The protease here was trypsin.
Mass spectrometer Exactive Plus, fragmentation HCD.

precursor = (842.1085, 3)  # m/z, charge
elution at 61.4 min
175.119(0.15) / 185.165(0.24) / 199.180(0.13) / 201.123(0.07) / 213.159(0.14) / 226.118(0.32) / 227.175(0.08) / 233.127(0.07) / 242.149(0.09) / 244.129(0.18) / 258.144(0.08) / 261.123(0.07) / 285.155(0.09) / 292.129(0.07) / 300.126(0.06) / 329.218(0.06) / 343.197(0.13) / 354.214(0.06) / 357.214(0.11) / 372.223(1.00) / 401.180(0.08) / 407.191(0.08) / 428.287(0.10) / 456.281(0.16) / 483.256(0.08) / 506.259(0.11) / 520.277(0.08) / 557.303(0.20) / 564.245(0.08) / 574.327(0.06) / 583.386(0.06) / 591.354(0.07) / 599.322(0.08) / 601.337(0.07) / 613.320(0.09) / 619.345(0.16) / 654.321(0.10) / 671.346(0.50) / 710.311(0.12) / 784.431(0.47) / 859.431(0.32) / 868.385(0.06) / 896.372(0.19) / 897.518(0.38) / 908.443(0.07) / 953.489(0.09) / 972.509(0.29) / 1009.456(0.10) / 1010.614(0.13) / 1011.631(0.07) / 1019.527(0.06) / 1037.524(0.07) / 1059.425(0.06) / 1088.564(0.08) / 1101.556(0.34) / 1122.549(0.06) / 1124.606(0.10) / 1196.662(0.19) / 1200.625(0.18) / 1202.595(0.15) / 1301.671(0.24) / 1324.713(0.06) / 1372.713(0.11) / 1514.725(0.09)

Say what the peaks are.
372.223 y3 +PQK
557.303 y5 +GQ
671.346 y6 +N
784.431 y7 +I
897.518 y8 +L
1196.662 y11 +GEI
1324.713 y12 +Q
953.489 y17 2+
213.159 b2 +VL
357.214 b4 +SG
456.281 b5 +V
619.345 b6 +Y
1037.524 b10
1514.725 b14
258.144 y2-NH3
354.214 y3-H2O
483.256 y4-NH3
654.321 y6-NH3
601.337 b6-H2O
1019.527 b10-H2O
185.165 a2
329.218 a4
428.287 a5
591.354 a6
199.180 int(IL-CO)
201.123 int(LS)
226.118 int(QP)
227.175 int(IL)
233.127 int(YP-CO)
244.129 int(SGV)
261.123 int(YP)
285.155 int(ING)
292.129 int(YQ)
407.191 int(SGVY)
710.311 int(PYGTYQ)

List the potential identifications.
VLSGVYPYGTYQGEILINGQPQK - very strong, 99%

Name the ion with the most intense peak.
What appears at m/z 372.223 is y3, namely the last 3 residues (PQK), charge 1+.

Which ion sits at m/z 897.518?
m/z 897.518 is assigned as y8, that is, the last 8 residues (LINGQPQK), charge 1+.